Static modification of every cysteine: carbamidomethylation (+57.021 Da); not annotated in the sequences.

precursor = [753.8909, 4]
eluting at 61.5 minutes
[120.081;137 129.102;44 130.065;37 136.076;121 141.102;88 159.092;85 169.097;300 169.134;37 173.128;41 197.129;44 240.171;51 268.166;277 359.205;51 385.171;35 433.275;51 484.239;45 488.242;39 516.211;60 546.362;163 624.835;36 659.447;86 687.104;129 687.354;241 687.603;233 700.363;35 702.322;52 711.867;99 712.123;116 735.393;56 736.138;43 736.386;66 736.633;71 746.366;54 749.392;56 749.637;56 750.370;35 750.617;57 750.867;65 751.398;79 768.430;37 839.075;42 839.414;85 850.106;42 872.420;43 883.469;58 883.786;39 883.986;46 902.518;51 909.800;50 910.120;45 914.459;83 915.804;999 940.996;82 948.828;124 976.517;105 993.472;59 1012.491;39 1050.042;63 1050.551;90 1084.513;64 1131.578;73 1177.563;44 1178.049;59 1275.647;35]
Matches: {"APVPTGEVYFADSFDRGTLSGWILSKAK": "90%"}
Mods: none; Chemical formula: C139H210N34O41; Theoretical neutral mass: 3011.5393 Da; Bond coverage: 12 of 27; Protein: Calnexin (CANX, P27824); Location: 62-89; Organism: Homo sapiens
Fragment annotation:
[120.081;137(imm. F) 129.102;44(y1-H2O) 130.065;37(unknown) 136.076;121(imm. Y) 141.102;88(a2) 159.092;85(imm. W) 169.097;300(b2) 169.134;37(internal PV-CO) 173.128;41(unknown) 197.129;44(internal PV) 240.171;51(a3) 268.166;277(b3) 359.205;51(unknown) 385.171;35(internal PTGE) 433.275;51(y4) 484.239;45(internal PTGEV) 488.242;39(unknown) 516.211;60(unknown) 546.362;163(y5) 624.835;36(unknown) 659.447;86(y6) 687.104;129(y25⁴⁺) 687.354;241(y25⁴⁺ 13C) 687.603;233(y25⁴⁺ 13C2) 700.363;35(y19³⁺) 702.322;52(unknown) 711.867;99(y26⁴⁺) 712.123;116(y26⁴⁺ 13C) 735.393;56(unknown) 736.138;43(unknown) 736.386;66(unknown) 736.633;71(unknown) 746.366;54(unknown) 749.392;56(prec-H2O⁴⁺) 749.637;56(prec-NH3⁴⁺) 750.370;35(unknown) 750.617;57(unknown) 750.867;65(unknown) 751.398;79(b8) 768.430;37(unknown) 839.075;42(unknown) 839.414;85(unknown) 850.106;42(unknown) 872.420;43(unknown) 883.469;58(y16²⁺) 883.786;39(unknown) 883.986;46(unknown) 902.518;51(unknown) 909.800;50(unknown) 910.120;45(unknown) 914.459;83(b9) 915.804;999(y25³⁺) 940.996;82(y17²⁺) 948.828;124(y26³⁺) 976.517;105(y18²⁺) 993.472;59(unknown) 1012.491;39(b19²⁺) 1050.042;63(y19²⁺) 1050.551;90(y19²⁺ 13C) 1084.513;64(b21²⁺) 1131.578;73(y20²⁺) 1177.563;44(b22²⁺) 1178.049;59(unknown) 1275.647;35(unknown)]

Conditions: The biological material was derived from Homo sapiens. Peptides were produced with trypsin as the protease. Dissociation method: HCD.